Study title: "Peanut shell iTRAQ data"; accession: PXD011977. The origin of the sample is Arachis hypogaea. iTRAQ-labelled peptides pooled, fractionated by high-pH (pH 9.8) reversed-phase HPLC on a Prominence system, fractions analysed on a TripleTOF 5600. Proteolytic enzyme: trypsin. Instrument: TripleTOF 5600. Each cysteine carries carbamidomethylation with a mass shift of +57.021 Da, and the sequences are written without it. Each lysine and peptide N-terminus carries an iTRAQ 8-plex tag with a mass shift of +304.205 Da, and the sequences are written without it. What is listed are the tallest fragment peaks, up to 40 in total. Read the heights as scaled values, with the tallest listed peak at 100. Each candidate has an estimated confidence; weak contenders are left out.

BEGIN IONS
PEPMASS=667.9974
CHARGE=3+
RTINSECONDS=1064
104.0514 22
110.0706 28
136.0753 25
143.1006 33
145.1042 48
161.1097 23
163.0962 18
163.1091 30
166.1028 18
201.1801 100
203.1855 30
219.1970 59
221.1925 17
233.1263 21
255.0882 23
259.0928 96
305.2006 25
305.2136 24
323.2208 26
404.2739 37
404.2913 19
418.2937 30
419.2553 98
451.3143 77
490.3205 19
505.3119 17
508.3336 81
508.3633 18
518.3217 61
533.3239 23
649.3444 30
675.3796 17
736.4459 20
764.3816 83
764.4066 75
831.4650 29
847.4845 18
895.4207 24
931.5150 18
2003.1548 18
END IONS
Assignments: 451.3143 -> y1 | 508.3336 -> y2 | 736.4459 -> y4 | 419.2553 -> b1 | 518.3217 -> b2 | 764.3816 -> b4 | 895.4207 -> b5 | 847.4845 -> y5-H2O | 490.3205 -> a2 | 104.0514 -> imm. M
Peptide call: NVMDMNQEDIGK (confident)
Calculated mass: 2001.0121 Da | Bonds covered: 7 of 11